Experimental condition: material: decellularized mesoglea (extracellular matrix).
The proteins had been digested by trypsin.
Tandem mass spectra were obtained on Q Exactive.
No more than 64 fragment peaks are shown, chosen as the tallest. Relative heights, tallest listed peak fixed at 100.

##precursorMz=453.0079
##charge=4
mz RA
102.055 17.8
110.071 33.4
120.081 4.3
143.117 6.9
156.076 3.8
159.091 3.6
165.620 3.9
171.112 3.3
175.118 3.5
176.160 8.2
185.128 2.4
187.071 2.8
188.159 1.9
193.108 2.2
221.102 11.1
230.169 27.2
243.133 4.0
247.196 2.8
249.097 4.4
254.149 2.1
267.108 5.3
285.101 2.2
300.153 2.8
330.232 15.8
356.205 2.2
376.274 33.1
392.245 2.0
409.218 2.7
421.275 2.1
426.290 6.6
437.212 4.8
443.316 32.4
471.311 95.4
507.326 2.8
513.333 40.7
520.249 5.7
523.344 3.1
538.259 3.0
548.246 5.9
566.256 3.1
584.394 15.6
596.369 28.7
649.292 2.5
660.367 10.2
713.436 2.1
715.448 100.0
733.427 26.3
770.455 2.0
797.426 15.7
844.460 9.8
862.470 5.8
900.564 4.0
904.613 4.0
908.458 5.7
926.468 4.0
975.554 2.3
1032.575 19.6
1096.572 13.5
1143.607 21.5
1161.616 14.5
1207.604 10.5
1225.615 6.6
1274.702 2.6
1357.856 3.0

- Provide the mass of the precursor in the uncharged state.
  First m/z − 1.00728, then × 4: 1808.002 Da.

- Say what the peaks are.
  102.06 -> imm E, 110.07 -> imm H, 143.12 -> int GL-28, 171.11 -> int GL, 187.07 -> int EG, 230.17 -> intact tag, 243.13 -> int LE, 249.10 -> int EH-18, 267.11 -> int EH, 285.10 -> int HM[Oxidation], 300.15 -> int LEG, 330.23 -> a1, 376.27 -> y1, 437.21 -> int GLEH, 443.32 -> a2, 471.31 -> b2, 513.33 -> y2, 584.39 -> b3, 596.37 -> y3-64, 660.37 -> y3, 713.44 -> b4, 733.43 -> y4-64, 770.46 -> b5, 797.43 -> y4, 862.47 -> y5-64, 908.46 -> y5-18, 926.47 -> y5, 975.55 -> y6-64, 1032.58 -> y7-64, 1096.57 -> y7, 1161.62 -> y8-64, 1207.60 -> y8-18, 1225.62 -> y8, 1274.70 -> y9-64

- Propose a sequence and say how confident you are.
  [TMT6plex]-QILEGLEHM[Oxidation]HK[TMT6plex] [confident, 99%]

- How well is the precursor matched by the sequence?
  By calculation the m/z is 453.0078, which means an error of +0.3 ppm.

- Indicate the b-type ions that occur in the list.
  b2, b3, b4 and b5.

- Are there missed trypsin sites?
  No missed cleavages.

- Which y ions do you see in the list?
  y1, y2, y3, y4, y5, y7 and y8.